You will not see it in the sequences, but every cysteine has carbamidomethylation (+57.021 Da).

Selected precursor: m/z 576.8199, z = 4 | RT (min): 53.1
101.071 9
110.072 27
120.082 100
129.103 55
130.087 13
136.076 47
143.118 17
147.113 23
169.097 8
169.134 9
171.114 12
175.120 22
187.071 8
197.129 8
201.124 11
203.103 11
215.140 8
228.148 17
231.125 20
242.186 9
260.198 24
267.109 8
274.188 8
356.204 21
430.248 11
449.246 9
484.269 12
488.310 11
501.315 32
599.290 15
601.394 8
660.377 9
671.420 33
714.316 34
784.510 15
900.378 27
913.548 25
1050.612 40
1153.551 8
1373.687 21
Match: RAQQDDADILKHELGINLVR
Confidence in the match: very strong
Other contenders: none
Mods: none
Calculated mass: 2303.2346 Da
From protein: Beta-galactosidase (lacZ, A0A0B7GXG2)
Position in protein: 311-330
Neutral mass: 2303.250 Da
Order taken from the database: R1-A2, A7-D8, I9-K11, G15-I16, N17-L18
Peaks accounted for:
imm Q: 101.071
imm H: 110.072
internal LG-CO: 143.118
internal LG: 171.114
y1: 175.120
internal DA: 187.071
b2: 228.148
internal LK: 242.186
internal HE: 267.109
y2: 274.188
b3: 356.204
b4: 484.269
y4: 501.315
b5: 599.290
y6: 671.420
b6: 714.316
y7: 784.510
b8: 900.378
y8: 913.548
y9: 1050.612
b12-H2O: 1373.687

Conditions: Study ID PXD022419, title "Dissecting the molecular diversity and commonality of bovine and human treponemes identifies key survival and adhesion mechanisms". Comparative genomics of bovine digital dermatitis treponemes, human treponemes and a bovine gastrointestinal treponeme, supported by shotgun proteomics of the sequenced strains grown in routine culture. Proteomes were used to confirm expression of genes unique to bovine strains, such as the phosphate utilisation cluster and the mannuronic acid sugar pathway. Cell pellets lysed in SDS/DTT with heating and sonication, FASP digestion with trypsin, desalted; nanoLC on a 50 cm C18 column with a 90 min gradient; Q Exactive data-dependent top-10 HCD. The sample: material: cell pellet. Digest: trypsin. Note that the instrument was Q Exactive.